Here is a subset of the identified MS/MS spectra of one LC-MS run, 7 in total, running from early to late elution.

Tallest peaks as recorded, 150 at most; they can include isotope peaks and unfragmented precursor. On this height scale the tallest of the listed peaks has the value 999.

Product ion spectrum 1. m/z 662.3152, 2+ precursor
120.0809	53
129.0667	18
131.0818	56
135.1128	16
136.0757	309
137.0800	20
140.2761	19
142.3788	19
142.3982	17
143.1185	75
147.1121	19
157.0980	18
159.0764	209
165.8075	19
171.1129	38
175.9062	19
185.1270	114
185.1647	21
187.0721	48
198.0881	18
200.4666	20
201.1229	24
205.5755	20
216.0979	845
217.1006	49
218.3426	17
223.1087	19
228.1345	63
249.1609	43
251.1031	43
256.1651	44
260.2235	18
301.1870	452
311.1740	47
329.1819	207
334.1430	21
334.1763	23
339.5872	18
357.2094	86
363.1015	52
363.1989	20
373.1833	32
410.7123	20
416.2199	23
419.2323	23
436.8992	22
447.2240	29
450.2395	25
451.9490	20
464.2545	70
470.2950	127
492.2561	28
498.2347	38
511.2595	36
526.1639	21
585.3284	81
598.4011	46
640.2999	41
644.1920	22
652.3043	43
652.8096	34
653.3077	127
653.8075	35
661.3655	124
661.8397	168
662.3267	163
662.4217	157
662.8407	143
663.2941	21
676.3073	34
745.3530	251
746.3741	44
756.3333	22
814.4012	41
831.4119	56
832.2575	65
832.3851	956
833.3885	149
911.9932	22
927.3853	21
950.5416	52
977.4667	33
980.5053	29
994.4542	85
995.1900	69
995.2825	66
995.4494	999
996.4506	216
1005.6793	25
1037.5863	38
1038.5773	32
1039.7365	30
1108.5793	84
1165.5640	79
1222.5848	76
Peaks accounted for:
y8: 995.45
y7: 832.39
b3: 216.10
a4: 301.19
imm(Y): 136.08
y6: 745.35
y8 M+1: 996.45
b2: 159.08
b4: 329.18
y7 M+1: 833.39
p-H2O^2+: 653.31
y4: 470.30
y1: 185.13
y3: 357.21
y5: 585.33
y10: 1165.56
y11: 1222.58
GL-CO internal: 143.12
GGL internal: 228.13
a2: 131.08
SC(+57.02)D internal: 363.10
b3 M+1: 217.10
b4-H2O: 311.17
y2: 256.17
YS internal: 251.10
y8^2+: 498.23
GL internal: 171.11
p-H2O^2+ M+1: 653.81
y6^2+: 373.18
GLY internal: 334.18
YSC(+57.02)D internal: 526.16
imm(Y) M+1: 137.08
YS-CO internal: 223.11
b3-H2O: 198.09
First choice: TGGLYSC(+57.02)DITAR(+10.01), very high
Mods: carbamidomethylation on C7 and a heavy SILAC label on R12
Matched intensity: 70%

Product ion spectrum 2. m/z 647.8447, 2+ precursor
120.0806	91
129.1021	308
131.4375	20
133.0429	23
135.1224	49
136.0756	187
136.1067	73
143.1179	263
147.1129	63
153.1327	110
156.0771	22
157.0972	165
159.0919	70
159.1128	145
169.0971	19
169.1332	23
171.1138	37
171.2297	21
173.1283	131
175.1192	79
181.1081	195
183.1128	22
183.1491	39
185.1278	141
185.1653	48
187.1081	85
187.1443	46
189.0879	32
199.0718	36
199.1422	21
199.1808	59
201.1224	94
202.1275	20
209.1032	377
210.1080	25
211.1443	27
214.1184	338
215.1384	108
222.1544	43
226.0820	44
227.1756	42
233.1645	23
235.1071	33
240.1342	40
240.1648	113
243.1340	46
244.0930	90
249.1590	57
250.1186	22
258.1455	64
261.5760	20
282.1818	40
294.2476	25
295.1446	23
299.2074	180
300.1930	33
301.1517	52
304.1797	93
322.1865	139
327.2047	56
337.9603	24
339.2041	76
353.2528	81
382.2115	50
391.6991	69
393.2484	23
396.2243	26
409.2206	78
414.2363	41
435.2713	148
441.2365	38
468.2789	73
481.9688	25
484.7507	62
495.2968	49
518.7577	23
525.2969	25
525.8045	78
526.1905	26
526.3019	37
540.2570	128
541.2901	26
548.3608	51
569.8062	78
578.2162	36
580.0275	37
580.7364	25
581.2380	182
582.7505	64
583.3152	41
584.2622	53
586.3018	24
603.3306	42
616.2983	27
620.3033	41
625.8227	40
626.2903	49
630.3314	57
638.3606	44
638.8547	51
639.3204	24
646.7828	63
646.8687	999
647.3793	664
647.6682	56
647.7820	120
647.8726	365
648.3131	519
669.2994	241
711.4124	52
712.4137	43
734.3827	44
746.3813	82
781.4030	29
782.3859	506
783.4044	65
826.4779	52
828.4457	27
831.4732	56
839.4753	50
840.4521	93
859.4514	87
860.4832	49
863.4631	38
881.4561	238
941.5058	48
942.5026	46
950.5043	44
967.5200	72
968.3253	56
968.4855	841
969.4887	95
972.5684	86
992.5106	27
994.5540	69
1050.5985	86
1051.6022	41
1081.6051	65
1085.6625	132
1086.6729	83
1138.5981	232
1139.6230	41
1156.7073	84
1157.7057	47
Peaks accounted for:
y8: 968.49
y6: 782.39
b3: 214.12
a2: 129.10
y5: 669.30
y7: 881.46
y10: 1138.60
a4: 299.21
b2: 157.10
y1: 185.13
y2: 322.19
y4: 540.26
y8 M+1: 969.49
y2-H2O: 304.18
y3: 409.22
y10^2+: 569.81
y6^2+: 391.70
GIS internal: 258.15
y8^2+: 484.75
b4: 327.20
p-H2O^2+: 638.85
b6-H2O: 495.30
b5: 414.24
GIS-H2O internal: 240.13
ISV-H2O internal: 282.18
y7^2+: 441.24
y7-H2O: 863.46
ISV internal: 300.19
b5-H2O: 396.22
y9^2+: 541.29
p-NH3^2+: 639.32
First choice: GVGISVLEMSHR(+10.01), very high
Mods: a heavy SILAC label on R12
Matched intensity: 32%

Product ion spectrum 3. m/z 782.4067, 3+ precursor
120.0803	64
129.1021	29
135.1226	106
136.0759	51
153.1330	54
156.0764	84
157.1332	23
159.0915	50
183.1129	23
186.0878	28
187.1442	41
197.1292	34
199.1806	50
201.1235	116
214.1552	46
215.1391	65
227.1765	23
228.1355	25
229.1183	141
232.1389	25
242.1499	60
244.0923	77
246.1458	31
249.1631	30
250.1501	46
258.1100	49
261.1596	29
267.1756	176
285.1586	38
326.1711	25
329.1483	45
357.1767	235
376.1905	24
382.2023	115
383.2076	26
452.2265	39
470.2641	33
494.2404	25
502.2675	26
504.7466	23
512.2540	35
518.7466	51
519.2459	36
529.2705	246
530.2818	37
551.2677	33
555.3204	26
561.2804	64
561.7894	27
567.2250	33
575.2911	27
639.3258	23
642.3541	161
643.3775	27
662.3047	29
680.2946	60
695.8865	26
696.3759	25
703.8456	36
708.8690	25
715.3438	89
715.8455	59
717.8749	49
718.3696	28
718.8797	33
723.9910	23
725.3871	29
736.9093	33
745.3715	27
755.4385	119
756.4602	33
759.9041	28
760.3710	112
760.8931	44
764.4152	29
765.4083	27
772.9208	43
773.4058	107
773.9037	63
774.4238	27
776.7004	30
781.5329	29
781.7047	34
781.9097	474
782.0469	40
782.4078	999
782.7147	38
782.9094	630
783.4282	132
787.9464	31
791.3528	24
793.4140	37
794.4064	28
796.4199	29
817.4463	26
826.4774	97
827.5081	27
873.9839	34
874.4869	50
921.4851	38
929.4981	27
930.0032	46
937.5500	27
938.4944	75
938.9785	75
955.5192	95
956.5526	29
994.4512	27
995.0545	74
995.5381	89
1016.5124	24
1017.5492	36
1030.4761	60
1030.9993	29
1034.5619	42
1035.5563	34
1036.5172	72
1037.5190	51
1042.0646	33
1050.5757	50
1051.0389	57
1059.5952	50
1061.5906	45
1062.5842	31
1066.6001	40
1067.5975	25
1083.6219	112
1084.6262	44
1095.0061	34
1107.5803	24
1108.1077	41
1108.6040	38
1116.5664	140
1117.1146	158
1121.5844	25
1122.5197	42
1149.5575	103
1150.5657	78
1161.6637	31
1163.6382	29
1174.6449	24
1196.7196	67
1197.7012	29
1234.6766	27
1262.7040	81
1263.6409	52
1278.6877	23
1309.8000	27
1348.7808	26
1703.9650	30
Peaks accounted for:
p^3+: 782.41
y4: 529.27
b3: 357.18
y2: 267.18
y5: 642.35
b2: 229.12
y19^2+: 1116.57
y6: 755.44
a2: 201.12
y3: 382.20
b13^2+: 760.37
y1-H2O: 135.12
b10: 1149.56
y7: 826.48
y8: 955.52
b10 M+1: 1150.57
DQ internal: 244.09
imm(F): 120.08
QL internal: 242.15
y1: 153.13
LI-CO internal: 199.18
QE internal: 258.11
QL-CO internal: 214.16
y2-NH3: 250.15
QEA internal: 329.15
y4 M+1: 530.28
b4: 470.26
y2-H2O: 249.16
IF internal: 261.16
y3 M+1: 383.21
DHQL internal: 494.24
IFD internal: 376.19
LI internal: 227.18
First choice: IDQLEGDHQLIQEALIFDNK(+6.02), very high
Mods: a heavy SILAC label on K20
Matched intensity: 39%

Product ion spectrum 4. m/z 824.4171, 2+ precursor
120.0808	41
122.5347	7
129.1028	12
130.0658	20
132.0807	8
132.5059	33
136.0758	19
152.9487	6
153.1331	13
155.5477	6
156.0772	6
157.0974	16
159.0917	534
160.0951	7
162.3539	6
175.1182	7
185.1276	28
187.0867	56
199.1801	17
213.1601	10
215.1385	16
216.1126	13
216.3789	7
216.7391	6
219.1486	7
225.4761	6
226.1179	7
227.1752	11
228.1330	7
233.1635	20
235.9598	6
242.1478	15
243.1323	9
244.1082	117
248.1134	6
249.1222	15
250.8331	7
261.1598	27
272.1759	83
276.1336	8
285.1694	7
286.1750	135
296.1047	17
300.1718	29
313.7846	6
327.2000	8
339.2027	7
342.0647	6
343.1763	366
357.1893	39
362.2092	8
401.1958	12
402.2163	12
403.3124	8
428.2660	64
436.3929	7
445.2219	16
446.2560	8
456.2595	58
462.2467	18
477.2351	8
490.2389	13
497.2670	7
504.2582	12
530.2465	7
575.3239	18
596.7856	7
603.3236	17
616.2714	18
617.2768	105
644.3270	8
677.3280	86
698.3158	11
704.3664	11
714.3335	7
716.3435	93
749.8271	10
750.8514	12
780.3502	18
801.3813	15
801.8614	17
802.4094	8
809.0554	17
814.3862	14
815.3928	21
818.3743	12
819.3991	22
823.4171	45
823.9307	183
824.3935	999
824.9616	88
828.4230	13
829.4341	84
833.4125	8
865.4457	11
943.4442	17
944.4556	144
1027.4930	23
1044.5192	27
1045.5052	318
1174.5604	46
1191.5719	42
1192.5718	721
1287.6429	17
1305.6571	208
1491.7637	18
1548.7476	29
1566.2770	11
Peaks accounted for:
y10: 1192.57
imm(W): 159.09
b3: 343.18
y9: 1045.51
y11: 1305.66
y8: 944.46
y2: 286.18
GW internal: 244.11
y5: 617.28
y6: 716.34
y7: 829.43
WI-CO internal: 272.18
a4: 428.27
b4: 456.26
y10-H2O: 1174.56
imm(F): 120.08
GWI internal: 357.19
WI internal: 300.17
y13: 1548.75
y1: 185.13
IF internal: 261.16
y9-H2O: 1027.49
b7: 819.40
IF-CO internal: 233.16
b5: 603.32
y11-H2O: 1287.64
b2: 157.10
b7-H2O: 801.38
FT internal: 249.12
GW-CO internal: 216.11
a2: 129.10
y3: 401.20
GWIF internal: 504.26
b6: 704.37
LV internal: 213.16
IFT internal: 362.21
y11-H2O^2+: 644.33
IFTD internal: 477.24
y4: 530.25
imm(W) M+1: 160.10
y10^2+: 596.79
First choice: VGWIFTDLVSEDTR(+10.01), very high
Mods: a heavy SILAC label on R14
Matched intensity: 62%

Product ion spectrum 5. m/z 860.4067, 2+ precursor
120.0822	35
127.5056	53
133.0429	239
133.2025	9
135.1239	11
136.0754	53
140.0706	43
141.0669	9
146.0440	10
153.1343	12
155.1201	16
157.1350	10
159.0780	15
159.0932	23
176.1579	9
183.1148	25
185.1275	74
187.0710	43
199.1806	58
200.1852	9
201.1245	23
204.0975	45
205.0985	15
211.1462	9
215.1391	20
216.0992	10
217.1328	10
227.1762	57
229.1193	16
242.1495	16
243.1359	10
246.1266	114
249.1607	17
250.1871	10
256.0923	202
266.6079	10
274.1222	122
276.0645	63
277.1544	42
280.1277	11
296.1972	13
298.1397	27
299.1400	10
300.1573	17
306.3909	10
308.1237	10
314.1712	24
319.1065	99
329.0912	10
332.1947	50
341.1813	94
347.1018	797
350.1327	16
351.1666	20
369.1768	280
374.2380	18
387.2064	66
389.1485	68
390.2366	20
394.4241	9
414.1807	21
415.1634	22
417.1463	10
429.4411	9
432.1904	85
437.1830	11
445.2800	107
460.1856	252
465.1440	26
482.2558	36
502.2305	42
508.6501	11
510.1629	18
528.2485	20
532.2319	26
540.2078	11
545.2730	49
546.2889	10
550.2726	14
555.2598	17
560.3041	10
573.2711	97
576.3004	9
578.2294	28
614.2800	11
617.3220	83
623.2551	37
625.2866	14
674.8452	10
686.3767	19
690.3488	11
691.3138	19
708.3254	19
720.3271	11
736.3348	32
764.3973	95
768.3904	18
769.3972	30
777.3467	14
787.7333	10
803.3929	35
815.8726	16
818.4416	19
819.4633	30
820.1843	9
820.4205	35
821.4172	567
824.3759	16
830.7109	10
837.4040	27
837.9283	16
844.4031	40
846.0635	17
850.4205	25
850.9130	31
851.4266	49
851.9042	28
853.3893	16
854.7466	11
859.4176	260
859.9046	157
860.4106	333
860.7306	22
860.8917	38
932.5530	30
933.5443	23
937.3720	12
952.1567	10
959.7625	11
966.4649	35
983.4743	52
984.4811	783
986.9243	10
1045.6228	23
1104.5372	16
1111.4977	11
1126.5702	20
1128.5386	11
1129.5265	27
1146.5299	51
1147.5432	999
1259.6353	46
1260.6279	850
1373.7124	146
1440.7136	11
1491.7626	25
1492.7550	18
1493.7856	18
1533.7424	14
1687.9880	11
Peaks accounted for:
y9: 1147.54
y10: 1260.63
b3: 347.10
y8: 984.48
y7: 821.42
p^2+: 860.41
b4: 460.19
imm(C(cam)): 133.04
y11: 1373.71
C(+57.02)I internal: 274.12
C(+57.02)I-CO internal: 246.13
y3: 445.28
a3: 319.11
b5: 573.27
y6: 764.40
a4: 432.19
y5: 617.32
y1: 185.13
DC(+57.02)I internal: 389.15
C(+57.02)IL internal: 387.21
DC(+57.02) internal: 276.06
IL-CO internal: 199.18
IL internal: 227.18
imm(Y): 136.08
y2: 332.19
a5: 545.27
b2: 187.07
DC(+57.02)IL internal: 502.23
LY internal: 277.15
y8-H2O: 966.46
imm(F): 120.08
b6: 736.33
y9-H2O: 1129.53
DI-CO internal: 201.12
ILY internal: 390.24
LY-CO internal: 249.16
b5-H2O: 555.26
DI internal: 229.12
GF internal: 205.10
a2: 159.08
C(+57.02)ILY internal: 550.27
y12: 1533.74
y4: 560.30
b3-H2O: 329.09
IL-CO internal M+1: 200.19
First choice: ADC(+57.02)ILYYGFGDIFR(+10.01), very high
Mods: carbamidomethylation on C3 and a heavy SILAC label on R14
Matched intensity: 70%

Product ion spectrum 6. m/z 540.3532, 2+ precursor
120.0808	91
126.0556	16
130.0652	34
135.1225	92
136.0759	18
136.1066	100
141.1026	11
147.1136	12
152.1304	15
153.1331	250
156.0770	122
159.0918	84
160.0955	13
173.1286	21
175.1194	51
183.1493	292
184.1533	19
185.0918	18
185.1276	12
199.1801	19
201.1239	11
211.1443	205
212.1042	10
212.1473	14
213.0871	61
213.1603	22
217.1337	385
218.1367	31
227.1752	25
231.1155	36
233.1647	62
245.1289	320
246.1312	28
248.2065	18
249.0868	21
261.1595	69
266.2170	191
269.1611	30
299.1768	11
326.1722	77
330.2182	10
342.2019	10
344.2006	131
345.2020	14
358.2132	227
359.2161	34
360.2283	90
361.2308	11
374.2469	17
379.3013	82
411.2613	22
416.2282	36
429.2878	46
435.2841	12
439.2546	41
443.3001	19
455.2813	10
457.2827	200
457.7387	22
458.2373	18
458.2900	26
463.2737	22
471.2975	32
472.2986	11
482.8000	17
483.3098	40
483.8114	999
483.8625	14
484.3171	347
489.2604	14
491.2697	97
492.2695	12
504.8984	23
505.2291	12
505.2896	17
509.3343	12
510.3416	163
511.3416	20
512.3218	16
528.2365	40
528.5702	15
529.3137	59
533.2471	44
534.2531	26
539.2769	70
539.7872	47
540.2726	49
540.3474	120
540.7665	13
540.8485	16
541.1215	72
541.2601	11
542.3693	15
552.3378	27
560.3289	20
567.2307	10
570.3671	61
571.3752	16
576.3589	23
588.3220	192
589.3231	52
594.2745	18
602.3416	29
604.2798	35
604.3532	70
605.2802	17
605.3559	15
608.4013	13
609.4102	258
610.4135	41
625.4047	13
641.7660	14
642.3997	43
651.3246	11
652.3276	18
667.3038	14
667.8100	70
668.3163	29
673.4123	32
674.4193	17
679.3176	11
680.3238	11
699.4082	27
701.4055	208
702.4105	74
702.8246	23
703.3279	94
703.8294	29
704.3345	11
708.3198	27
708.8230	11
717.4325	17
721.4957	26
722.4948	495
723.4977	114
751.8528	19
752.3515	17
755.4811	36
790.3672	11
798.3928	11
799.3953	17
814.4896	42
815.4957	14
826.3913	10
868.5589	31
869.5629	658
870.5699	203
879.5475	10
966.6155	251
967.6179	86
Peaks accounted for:
y8^2+: 483.81
y7: 869.56
y6: 722.49
PF-CO internal: 217.13
y8^2+ M+1: 484.32
PF internal: 245.13
a2: 183.15
y5: 609.41
y8: 966.62
y1: 153.13
b3: 358.21
b6: 701.41
b2: 211.14
y7 M+1: 870.57
PFLV internal: 457.28
PFLVM internal: 588.32
y2: 266.22
y4: 510.34
LVM internal: 344.20
p^2+: 540.35
y6 M+1: 723.50
y1-NH3: 136.11
FLVM internal: 491.27
y1-H2O: 135.12
imm(F): 120.08
FLV internal: 360.23
y8 M+1: 967.62
y3: 379.30
b6 M+1: 702.41
FL internal: 261.16
FL-CO internal: 233.16
b5: 570.37
PFLVM internal M+1: 589.32
b7: 814.49
y5 M+1: 610.41
VM internal: 231.12
b3 M+1: 359.22
a6: 673.41
b4: 471.30
PF-CO internal M+1: 218.14
PF internal M+1: 246.13
PFLV internal M+1: 458.29
II internal: 227.18
LV internal: 213.16
y4 M+1: 511.34
a4: 443.30
II-CO internal: 199.18
a2 M+1: 184.15
y2-H2O: 248.21
a6 M+1: 674.42
b5 M+1: 571.38
p^2+ M+1: 540.85
a5: 542.37
b2 M+1: 212.15
LVM internal M+1: 345.20
b7 M+1: 815.50
y7^2+: 435.28
FLVM internal M+1: 492.27
FLV internal M+1: 361.23
b4 M+1: 472.30
a3: 330.22
First choice: LPFLVMIIK(+6.02), very high
Mods: a heavy SILAC label on K9
Matched intensity: 76%

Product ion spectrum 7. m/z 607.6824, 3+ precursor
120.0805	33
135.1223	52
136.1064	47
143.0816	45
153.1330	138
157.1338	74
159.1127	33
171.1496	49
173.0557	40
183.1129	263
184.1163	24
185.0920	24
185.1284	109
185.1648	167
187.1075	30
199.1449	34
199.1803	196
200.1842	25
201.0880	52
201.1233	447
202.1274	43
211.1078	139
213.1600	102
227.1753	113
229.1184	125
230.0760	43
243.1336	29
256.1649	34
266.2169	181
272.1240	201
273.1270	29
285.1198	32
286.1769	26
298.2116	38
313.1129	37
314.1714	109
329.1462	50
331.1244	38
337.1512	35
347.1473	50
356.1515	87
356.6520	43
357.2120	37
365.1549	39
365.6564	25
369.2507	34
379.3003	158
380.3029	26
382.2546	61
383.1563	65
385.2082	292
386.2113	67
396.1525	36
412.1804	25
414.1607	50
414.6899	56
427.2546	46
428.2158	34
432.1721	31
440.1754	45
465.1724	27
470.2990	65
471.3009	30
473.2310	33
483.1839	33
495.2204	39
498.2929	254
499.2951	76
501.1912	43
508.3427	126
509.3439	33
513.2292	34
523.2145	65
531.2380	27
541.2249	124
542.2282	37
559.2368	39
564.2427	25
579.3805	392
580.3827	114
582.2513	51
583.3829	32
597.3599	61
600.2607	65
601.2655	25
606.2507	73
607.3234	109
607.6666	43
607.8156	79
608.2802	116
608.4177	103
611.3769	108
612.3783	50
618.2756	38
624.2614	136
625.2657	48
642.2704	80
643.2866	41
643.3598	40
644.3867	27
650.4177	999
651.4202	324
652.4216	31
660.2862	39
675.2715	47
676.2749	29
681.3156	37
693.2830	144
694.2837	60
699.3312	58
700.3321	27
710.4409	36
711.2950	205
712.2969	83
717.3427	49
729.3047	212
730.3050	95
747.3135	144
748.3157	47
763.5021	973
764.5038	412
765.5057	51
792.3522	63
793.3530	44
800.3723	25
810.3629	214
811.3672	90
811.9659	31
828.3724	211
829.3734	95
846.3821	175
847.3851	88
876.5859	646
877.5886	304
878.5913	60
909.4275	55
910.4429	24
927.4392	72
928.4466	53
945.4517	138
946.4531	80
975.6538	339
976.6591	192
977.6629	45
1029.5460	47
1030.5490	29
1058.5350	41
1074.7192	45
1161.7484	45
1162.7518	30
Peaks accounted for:
y6: 650.42
y7: 763.50
y8: 876.59
a2: 201.12
y7 M+1: 764.50
y5: 579.38
y9: 975.65
y6 M+1: 651.42
y8 M+1: 877.59
IAAE internal: 385.21
b8-H2O: 729.30
b9-H2O: 828.37
VGD internal: 272.12
II-CO internal: 199.18
y9 M+1: 976.66
y2: 266.22
b9: 846.38
VI-CO internal: 185.16
y3: 379.30
b8: 747.31
b2-H2O: 211.11
y1: 153.13
b10: 945.45
y4: 508.34
b2: 229.12
b6-H2O: 541.22
y5 M+1: 580.38
II internal: 227.18
IA internal: 185.13
AEL internal: 314.17
VI internal: 213.16
b8-H2O M+1: 730.31
b9-H2O M+1: 829.37
b9 M+1: 847.39
b7-H2O: 642.27
b10 M+1: 946.45
IA-CO internal: 157.13
b10-H2O: 927.44
IAAE internal M+1: 386.21
b4-H2O: 383.16
y7^2+: 382.25
y8 M+2: 878.59
b10-H2O M+1: 928.45
y1-H2O: 135.12
AE internal: 201.09
y7 M+2: 765.51
VGDG internal: 329.15
VV-CO internal: 171.15
y1-NH3: 136.11
b8 M+1: 748.32
AELL internal: 427.25
AA internal: 143.08
y10: 1074.72
b5-H2O: 440.18
y11: 1161.75
y9 M+2: 977.66
GDG internal: 230.08
a2 M+1: 202.13
b11: 1058.54
GD internal: 173.06
b7: 660.29
b6: 559.24
GDGT internal: 331.12
IIA internal: 298.21
b6-H2O M+1: 542.23
IIAA internal: 369.25
IAA internal: 256.16
VV internal: 199.14
y4 M+1: 509.34
SV-CO internal: 159.11
y6 M+2: 652.42
SV internal: 187.11
y11 M+1: 1162.75
EL internal: 243.13
VGD internal M+1: 273.13
a11: 1030.55
a6: 531.24
SVV internal: 286.18
y3 M+1: 380.30
II-CO internal M+1: 200.18
First choice: EVGDGTTSVVIIAAELLK(+6.02), very high
Mods: a heavy SILAC label on K18
Matched intensity: 71%

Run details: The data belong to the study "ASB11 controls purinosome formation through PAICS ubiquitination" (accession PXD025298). In terms of species, the sample is from Homo sapiens. The study asks how the E3 ligase adaptor ASB11 controls purinosome formation through ubiquitination of the purine synthesis enzyme PAICS. Cells overexpressing ASB11 (heavy SILAC) or an empty vector (light SILAC) were treated with MG132 and mixed, and ubiquitinated peptides were enriched to map ASB11 substrates. Sample details: material: kidney cells; treatment: proteasome inhibitor MG132; dose: 1 mM; time: 16 hours; medium: SILAC DMEM with 10% dialyzed fetal bovine serum; extract: K-ε-GG ubiquitin remnant peptide enrichment; method: SILAC (heavy Arg10/Lys6 vs light), Orbitrap Elite; silac mix: ASB11 overexpression (heavy) vs empty vector (light). Proteins were subjected to digestion with trypsin. Precursor fragmentation: HCD.